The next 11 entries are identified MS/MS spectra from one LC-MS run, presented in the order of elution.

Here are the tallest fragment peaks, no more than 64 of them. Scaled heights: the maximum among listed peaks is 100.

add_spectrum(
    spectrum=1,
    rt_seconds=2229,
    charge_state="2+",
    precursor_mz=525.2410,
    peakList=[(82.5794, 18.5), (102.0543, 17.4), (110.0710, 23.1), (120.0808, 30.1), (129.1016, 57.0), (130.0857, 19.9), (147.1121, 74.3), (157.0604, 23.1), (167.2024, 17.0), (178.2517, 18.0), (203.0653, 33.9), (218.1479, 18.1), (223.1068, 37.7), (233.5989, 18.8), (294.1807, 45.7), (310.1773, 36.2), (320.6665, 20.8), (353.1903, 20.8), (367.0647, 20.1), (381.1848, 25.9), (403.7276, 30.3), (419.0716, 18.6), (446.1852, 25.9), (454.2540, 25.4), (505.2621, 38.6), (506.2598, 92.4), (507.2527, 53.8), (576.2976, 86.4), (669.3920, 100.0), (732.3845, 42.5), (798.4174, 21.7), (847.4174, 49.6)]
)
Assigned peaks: 147.1121 is y1 +K, 505.2621 is y4 +TEQ, 576.2976 is y5 +A, 732.3845 is y7 +GV, 847.4174 is y8 +D, 203.0653 is b2 +SD, 129.1016 is y1-H2O, 130.0857 is y1-NH3, 102.0543 is imm(E)
Proposed sequence: SDDGVATEQK
Est. probability: 99%
Next best: none

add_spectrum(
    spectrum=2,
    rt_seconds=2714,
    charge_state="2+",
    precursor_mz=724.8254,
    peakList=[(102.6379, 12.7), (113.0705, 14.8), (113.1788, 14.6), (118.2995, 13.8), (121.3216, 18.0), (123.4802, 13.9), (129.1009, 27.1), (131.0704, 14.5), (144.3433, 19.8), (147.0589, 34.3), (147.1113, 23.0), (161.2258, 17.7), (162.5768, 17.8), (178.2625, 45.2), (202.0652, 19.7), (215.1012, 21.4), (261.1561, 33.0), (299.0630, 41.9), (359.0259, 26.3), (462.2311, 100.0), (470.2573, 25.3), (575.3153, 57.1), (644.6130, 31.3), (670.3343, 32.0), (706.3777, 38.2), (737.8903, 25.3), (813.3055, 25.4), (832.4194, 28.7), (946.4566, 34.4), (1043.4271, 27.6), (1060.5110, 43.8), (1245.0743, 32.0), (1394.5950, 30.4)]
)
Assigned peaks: 147.1113 is y1 +K, 261.1561 is y2 +N, 462.2311 is y4 +SN, 575.3153 is y5 +L, 832.4194 is y7 +QE, 946.4566 is y8 +N, 1060.5110 is y9 +N, 215.1012 is b2 +VD, 129.1009 is y1-H2O
Proposed sequence: VDC[+71.0371]NNQELSNNK
Est. probability: 90%
Next best: none

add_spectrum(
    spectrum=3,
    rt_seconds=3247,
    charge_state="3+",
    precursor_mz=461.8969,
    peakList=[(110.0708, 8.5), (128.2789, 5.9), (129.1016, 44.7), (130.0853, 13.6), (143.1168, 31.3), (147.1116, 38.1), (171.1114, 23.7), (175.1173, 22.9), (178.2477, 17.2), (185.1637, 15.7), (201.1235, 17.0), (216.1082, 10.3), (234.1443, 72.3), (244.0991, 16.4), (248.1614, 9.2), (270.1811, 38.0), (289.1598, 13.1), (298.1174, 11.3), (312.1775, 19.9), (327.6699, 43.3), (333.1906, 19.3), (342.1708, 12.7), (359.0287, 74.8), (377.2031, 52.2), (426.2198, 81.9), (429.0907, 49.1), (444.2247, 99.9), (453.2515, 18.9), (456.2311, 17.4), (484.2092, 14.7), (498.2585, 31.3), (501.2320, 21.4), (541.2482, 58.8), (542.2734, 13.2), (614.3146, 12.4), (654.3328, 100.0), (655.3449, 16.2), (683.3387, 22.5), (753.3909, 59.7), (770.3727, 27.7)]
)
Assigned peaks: 175.1173 is y1 +R, 312.1775 is y2 +H, 498.2585 is y3 +W, 683.3387 is y5 +GQ, 342.1708 is y5++, 770.3727 is y6 +S, 501.2320 is b4, 614.3146 is b5 +L, 484.2092 is b4-NH3, 110.0708 is imm(H)
Proposed sequence: KENELSGQWHR
Est. probability: 99%
Next best: none

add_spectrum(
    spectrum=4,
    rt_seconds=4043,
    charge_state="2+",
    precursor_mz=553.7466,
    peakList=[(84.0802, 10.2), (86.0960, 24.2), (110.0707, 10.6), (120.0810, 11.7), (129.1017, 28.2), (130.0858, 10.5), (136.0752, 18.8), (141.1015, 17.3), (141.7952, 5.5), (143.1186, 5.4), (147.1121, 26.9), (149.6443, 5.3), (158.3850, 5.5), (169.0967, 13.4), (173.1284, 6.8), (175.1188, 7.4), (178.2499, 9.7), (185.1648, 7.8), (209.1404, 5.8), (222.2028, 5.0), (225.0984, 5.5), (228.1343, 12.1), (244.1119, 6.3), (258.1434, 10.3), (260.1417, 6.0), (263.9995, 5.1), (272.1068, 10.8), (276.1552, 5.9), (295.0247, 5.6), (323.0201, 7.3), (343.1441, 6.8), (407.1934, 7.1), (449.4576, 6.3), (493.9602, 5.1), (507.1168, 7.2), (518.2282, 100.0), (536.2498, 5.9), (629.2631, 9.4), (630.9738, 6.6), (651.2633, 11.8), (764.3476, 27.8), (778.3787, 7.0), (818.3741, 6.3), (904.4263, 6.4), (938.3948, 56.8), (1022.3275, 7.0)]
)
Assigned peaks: 147.1121 is y1 +K, 276.1552 is y2 +E, 407.1934 is y3 +M, 651.2633 is y5 +ED, 764.3476 is y6 +L, 938.3948 is y7 +C[+71.0371], 518.2282 is y8++ +P, 169.0967 is b2 +AP, 343.1441 is b3 +C[+71.0371], 129.1017 is y1-H2O, 130.0858 is y1-NH3, 258.1434 is y2-H2O, 141.1015 is a2, 244.1119 is PC[+71.0371]-CO internal, 272.1068 is PC[+71.0371] internal, 629.2631 is PC[+71.0371]LED internal, 84.0802 is imm(K-NH3), 86.0960 is imm(L/I)
Proposed sequence: APC[+71.0371]LEDMEK
Est. probability: 90%
Next best: none

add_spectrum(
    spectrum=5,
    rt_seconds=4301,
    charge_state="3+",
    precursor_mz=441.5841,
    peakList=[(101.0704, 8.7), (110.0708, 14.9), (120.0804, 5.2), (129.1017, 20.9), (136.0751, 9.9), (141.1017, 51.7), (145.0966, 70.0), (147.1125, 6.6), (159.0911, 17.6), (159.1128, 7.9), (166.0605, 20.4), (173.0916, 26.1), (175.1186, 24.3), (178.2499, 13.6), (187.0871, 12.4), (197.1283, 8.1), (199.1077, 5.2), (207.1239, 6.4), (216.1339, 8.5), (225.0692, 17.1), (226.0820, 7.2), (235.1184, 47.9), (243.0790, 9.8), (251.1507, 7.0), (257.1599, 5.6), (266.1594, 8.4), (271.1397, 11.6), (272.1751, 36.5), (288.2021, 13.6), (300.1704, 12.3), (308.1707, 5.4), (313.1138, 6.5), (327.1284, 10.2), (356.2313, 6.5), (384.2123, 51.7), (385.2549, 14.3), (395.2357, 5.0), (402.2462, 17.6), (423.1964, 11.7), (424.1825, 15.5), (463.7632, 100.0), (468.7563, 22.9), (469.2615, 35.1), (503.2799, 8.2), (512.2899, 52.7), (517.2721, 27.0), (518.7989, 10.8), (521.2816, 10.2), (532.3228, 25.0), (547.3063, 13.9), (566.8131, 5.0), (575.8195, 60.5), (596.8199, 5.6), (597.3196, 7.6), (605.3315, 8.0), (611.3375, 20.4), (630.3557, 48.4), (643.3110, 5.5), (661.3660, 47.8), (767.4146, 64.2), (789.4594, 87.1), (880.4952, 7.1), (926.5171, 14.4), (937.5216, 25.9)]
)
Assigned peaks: 175.1186 is y1 +R, 288.2021 is y2 +L, 385.2549 is y3 +P, 532.3228 is y4 +F, 661.3660 is y5 +E, 789.4594 is y6 +K, 395.2357 is y6++, 926.5171 is y7 +H, 463.7632 is y7++, 512.2899 is y8++ +P, 605.3315 is y9++ +W, 300.1704 is b2 +IW, 503.2799 is y8-H2O++, 596.8199 is y9-NH3++, 272.1751 is a2, 110.0708 is imm(H), 120.0804 is imm(F), 159.0911 is imm(W), 597.3196 is y9-NH3++ isotope
Proposed sequence: IWPHKEFPLR
Est. probability: 99%
Next best: none

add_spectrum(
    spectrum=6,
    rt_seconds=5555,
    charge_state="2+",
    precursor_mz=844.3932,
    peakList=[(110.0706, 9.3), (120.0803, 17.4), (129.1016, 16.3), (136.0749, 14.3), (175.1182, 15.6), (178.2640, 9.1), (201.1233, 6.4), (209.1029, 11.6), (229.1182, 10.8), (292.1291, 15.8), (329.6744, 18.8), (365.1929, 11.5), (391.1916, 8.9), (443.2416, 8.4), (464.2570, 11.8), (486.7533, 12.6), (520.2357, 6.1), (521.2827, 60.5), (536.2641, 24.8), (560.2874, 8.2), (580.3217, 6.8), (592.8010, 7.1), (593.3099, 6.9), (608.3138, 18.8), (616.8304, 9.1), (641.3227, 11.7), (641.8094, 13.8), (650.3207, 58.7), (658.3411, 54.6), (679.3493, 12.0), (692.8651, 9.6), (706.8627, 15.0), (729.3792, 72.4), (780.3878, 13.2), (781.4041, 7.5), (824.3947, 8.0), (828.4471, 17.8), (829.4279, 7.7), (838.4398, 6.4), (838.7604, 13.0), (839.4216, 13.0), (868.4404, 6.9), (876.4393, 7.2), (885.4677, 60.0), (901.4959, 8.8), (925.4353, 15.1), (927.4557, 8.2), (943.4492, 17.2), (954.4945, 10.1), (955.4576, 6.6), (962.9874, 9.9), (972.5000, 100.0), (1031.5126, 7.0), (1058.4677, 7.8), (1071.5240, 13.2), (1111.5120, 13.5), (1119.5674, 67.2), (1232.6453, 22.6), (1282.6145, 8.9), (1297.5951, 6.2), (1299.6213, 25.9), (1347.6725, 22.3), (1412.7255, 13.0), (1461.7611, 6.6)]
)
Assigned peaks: 824.3947 is y7, 925.4353 is y8 +T, 1111.5120 is y9 +W, 1297.5951 is y10 +W, 129.1016 is y1-H2O, 136.0749 is imm(Y)
Proposed sequence: VYQWWTTQDMTTK
Est. probability: 90%
Next best: none
Probable second peptide in the scan: LKDNHATYQLDLFSGVAHGFAAR [z=3] - 175.1182 is y1, 521.2827 is y5, 608.3138 is b5, 658.3411 is y6, 729.3792 is y7, 828.4471 is y8, 885.4677 is y9, 972.5000 is y10, 1071.5240 is b9, 1412.7255 is b12

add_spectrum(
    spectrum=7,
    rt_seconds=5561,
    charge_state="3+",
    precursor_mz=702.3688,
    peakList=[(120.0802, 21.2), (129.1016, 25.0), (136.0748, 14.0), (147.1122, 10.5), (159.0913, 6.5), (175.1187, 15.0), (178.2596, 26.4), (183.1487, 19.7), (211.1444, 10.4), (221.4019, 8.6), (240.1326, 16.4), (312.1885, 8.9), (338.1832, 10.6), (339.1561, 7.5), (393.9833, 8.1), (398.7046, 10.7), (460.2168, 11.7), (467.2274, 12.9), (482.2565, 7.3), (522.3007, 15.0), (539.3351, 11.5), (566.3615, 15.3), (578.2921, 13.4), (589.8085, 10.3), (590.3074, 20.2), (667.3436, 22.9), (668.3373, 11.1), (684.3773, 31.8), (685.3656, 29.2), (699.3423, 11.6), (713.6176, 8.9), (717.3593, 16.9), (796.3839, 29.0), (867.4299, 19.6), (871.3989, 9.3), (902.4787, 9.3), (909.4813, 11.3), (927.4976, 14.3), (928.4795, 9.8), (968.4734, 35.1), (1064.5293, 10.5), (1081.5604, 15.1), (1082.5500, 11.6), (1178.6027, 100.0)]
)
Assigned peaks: 175.1187 is y1 +R, 338.1832 is y2 +Y, 467.2274 is y3 +E, 667.3436 is y5 +SL, 796.3839 is y6 +E, 867.4299 is y7 +A, 968.4734 is y8 +T, 1081.5604 is y9 +L, 1178.6027 is y10 +P, 589.8085 is y10++, 717.3593 is b6, 927.4976 is b8 +PL, 1064.5293 is y9-NH3, 240.1326 is b2-H2O, 699.3423 is b6-H2O, 398.7046 is b7-H2O++, 909.4813 is b8-H2O, 183.1487 is PL-CO internal, 211.1444 is PL internal, 120.0802 is imm(F), 136.0748 is imm(Y)
Proposed sequence: EKPSFQPLPLTAESLEYR
Est. probability: 99%
Next best: none

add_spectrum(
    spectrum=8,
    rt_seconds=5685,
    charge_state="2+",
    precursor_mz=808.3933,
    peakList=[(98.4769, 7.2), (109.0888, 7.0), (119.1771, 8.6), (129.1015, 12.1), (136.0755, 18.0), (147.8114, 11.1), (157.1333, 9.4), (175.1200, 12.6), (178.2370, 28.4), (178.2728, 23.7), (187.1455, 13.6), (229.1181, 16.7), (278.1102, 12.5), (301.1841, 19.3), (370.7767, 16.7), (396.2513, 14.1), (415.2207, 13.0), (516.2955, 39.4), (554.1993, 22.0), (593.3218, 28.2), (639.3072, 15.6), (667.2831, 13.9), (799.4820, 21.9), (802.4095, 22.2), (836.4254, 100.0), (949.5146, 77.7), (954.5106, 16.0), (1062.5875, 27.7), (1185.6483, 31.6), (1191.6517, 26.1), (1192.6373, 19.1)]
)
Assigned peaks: 175.1200 is y1 +R, 836.4254 is y7, 949.5146 is y8 +I, 1062.5875 is y9 +I, 1191.6517 is y10 +E, 278.1102 is b3 +GGY, 554.1993 is b5 +M(+15.99)E, 667.2831 is b6 +I, 136.0755 is imm(Y)
Proposed sequence: GGYM(+15.99)EIIGFSQEIR
Est. probability: 90%
Next best: none

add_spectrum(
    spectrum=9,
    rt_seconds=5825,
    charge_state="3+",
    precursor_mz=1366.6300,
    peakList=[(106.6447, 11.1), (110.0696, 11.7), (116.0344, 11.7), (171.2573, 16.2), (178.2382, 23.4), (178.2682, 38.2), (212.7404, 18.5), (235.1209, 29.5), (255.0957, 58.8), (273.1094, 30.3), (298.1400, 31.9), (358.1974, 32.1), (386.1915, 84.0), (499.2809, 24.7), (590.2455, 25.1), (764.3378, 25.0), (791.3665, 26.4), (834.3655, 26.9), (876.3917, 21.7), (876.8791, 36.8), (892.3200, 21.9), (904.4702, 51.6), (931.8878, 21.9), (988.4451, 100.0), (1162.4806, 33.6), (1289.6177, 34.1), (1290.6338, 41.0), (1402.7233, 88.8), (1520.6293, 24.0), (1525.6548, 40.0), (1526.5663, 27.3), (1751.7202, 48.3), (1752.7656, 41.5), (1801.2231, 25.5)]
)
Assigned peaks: 834.3655 is y8, 988.4451 is y10 +PG, 1162.4806 is y11 +C[+71.0371], 1525.6548 is y14 +PEH, 1751.7202 is y16 +PE, 273.1094 is b2 +[+42.0106]-TE, 386.1915 is b3 +I, 499.2809 is b4 +L, 1289.6177 is b11, 1402.7233 is b12 +L, 931.8878 is y17-NH3++, 255.0957 is b2-H2O, 358.1974 is a3, 235.1209 is PH internal, 298.1400 is PAE internal, 590.2455 is PAEYE internal, 110.0696 is imm(H)
Proposed sequence: [+42.0106]-TEILPHVNDEVLPAEYELNQPEPEHC[+71.0371]PGPESDMAGK
Est. probability: 90%
Next best: none

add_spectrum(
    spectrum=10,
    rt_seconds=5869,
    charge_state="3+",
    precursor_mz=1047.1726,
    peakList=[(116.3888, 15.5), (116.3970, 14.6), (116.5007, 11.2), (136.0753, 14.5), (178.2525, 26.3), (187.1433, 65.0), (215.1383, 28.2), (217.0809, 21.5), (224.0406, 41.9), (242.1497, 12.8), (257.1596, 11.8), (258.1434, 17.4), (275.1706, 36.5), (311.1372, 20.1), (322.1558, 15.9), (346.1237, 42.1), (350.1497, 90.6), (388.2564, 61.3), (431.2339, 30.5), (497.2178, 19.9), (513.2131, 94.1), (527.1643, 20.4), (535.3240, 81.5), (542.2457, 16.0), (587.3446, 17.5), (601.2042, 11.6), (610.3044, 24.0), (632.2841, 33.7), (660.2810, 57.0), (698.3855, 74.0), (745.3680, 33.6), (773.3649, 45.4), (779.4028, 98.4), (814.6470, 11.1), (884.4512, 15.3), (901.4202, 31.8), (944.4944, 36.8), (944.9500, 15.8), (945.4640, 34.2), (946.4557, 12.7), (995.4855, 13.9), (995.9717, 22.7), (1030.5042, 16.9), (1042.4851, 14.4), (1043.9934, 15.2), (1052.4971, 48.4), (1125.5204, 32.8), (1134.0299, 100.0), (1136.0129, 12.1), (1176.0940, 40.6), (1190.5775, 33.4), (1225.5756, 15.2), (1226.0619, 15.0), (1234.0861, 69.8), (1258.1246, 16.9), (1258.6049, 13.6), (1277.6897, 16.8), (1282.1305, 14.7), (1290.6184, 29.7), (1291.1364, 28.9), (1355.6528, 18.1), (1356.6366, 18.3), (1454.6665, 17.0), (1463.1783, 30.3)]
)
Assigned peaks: 431.2339 is y3 +QQR, 944.4944 is y7, 779.4028 is y13++, 901.4202 is y15++ +ED, 944.9500 is y16++ +S, 995.4855 is y17++ +T, 1052.4971 is y18++ +N, 1134.0299 is y19++ +Y, 1190.5775 is y20++ +I, 1234.0861 is y21++ +S, 1290.6184 is y22++ +L, 1463.1783 is y25++ +SEE, 215.1383 is b2 +TI, 1042.4851 is y8-NH3, 1043.9934 is y18-NH3++, 1125.5204 is y19-NH3++, 1225.5756 is y21-NH3++, 1282.1305 is y22-NH3++, 1454.6665 is y25-NH3++, 542.2457 is b5-H2O, 187.1433 is a2, 346.1237 is SEE internal, 136.0753 is imm(Y)
Proposed sequence: TISEELSIYNTSEDGIQTVDELRDQQR
Est. probability: 90%
Next best: none

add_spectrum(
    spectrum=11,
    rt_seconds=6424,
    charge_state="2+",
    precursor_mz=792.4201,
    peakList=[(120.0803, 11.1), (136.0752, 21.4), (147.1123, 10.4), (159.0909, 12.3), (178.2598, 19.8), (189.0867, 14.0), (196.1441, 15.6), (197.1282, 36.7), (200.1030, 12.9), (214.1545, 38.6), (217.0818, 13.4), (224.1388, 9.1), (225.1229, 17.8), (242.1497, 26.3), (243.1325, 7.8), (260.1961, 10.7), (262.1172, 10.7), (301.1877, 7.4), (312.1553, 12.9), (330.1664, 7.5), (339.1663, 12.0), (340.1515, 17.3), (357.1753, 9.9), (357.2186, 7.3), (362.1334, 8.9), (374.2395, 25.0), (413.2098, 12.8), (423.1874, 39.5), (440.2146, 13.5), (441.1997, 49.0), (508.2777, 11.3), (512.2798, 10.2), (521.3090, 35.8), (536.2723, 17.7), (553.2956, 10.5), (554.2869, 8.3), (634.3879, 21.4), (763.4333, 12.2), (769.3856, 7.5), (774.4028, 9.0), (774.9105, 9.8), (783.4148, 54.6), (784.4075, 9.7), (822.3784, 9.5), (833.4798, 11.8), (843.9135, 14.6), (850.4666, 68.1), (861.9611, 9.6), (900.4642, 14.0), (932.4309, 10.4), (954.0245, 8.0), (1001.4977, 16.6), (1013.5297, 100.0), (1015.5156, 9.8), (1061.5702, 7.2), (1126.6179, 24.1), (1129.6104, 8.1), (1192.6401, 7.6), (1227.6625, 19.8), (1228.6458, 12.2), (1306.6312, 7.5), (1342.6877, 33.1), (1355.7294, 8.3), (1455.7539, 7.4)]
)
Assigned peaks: 147.1123 is y1 +K, 260.1961 is y2 +L, 374.2395 is y3 +N, 521.3090 is y4 +F, 634.3879 is y5 +I, 763.4333 is y6 +E, 850.4666 is y7 +S, 1013.5297 is y8 +Y, 1126.6179 is y9 +L, 1227.6625 is y10 +T, 1342.6877 is y11 +D, 242.1497 is b2 +QL, 357.1753 is b3 +D, 224.1388 is b2-H2O, 225.1229 is b2-NH3, 339.1663 is b3-H2O, 340.1515 is b3-NH3, 440.2146 is b4-H2O, 441.1997 is b4-NH3, 553.2956 is b5-H2O, 554.2869 is b5-NH3, 932.4309 is b8-H2O, 1306.6312 is b11-H2O, 214.1545 is a2, 783.4148 is precursor-H2O++, 189.0867 is DT-CO internal, 217.0818 is DT internal, 243.1325 is EI internal, 262.1172 is FN internal, 312.1553 is LDT-H2O internal, 330.1664 is LDT internal, 120.0803 is imm(F), 136.0752 is imm(Y)
Proposed sequence: QLDTLYSEIFNLK
Est. probability: 99%
Next best: none

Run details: Enzymatic digestion was performed using trypsin. The fragments were produced by HCD.